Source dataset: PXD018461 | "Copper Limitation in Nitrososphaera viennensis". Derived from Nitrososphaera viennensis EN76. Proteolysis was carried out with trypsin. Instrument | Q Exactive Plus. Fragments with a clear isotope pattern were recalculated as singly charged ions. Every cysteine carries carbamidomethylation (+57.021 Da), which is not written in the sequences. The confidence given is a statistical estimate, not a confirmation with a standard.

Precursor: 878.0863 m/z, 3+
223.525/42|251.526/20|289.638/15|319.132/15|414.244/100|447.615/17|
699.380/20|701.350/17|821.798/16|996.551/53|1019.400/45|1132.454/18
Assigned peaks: 414.244 y4, 699.380 y7, 996.551 y10, 1019.400 b8
Possible sequences: {"EFMHDMDLLFLDEPTVGLDPAAR": "60%"}
Measured neutral mass: 2631.237 Da